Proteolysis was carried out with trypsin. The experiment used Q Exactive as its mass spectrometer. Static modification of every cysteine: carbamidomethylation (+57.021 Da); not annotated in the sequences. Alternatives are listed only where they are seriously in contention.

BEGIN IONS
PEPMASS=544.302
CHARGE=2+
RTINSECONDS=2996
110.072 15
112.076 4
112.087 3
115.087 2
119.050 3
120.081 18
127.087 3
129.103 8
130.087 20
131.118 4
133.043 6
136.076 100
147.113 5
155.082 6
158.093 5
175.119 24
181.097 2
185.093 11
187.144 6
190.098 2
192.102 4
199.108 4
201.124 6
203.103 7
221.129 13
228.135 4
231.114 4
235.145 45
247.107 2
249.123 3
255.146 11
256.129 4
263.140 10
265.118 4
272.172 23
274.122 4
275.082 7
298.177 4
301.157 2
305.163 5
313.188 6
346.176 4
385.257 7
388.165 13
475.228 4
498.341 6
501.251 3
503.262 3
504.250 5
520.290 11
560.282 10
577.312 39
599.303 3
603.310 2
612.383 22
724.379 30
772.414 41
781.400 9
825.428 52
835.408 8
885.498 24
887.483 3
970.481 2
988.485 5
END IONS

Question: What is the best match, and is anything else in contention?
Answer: TTLCNLIPR 0.99

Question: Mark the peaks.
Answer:
- y1+, 175.119
- y2+, 272.172
- y3+, 385.257
- y4+, 498.341
- y5+, 612.383
- y6+, 772.414
- y7+, 885.498
- b2+, 203.103
- y1-NH3+, 158.093
- y2-NH3+, 255.146
- b2-H2O+, 185.093
- b3-H2O+, 298.177
- int LCN, 388.165
- int LCNL, 501.251
- R-NH3 immonium, 112.087
- C(cam) immonium, 133.043
Apparently also in the isolation window: VYTFGPTFR [z=2] - b2+ 263.140, y4+ 520.290, y5+ 577.312, y6+ 724.379, y7+ 825.428, y8+ 988.485